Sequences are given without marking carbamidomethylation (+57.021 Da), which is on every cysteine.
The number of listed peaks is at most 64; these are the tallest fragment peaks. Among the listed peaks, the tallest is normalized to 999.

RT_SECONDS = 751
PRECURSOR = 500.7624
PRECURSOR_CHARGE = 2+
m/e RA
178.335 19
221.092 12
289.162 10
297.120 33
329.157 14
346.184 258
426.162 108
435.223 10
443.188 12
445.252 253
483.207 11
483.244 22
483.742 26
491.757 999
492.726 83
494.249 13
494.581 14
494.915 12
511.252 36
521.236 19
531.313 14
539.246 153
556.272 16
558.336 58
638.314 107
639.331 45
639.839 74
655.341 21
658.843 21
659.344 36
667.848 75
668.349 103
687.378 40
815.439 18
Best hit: QGQEIVGNR
Confidence: 0.99
Molecular formula: C40H69N15O15 | Monoisotopic mass: 999.5098 Da | Bonds covered: 6 of 8 | Neutral mass: 999.510 Da | Residues the ladder does not order: Q1-G2, N8-R9
What each peak is:
* 491.757 = prec-H2O^2+
* 346.184 = y3
* 445.252 = y4
* 539.246 = b5-NH3
* 426.162 = b4-NH3
* 638.314 = b6-NH3
* 558.336 = y5
* 687.378 = y6
* 297.120 = b3-NH3
* 655.341 = b6
* 815.439 = y7
* 556.272 = b5
* 329.157 = y3-NH3
* 443.188 = b4
* 289.162 = y2

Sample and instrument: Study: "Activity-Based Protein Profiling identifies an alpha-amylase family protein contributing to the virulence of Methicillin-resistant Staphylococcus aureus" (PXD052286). The sample under study is from Staphylococcus aureus. The sample: strain: USA300 JE2; material: cells; medium: tryptic soy agar with 100 mM MgCl2; time: 24 h growth; extract: streptavidin enrichment of probe-labelled proteins. For digestion, trypsin was used. MS2 spectra: CID, acquired on LTQ Orbitrap.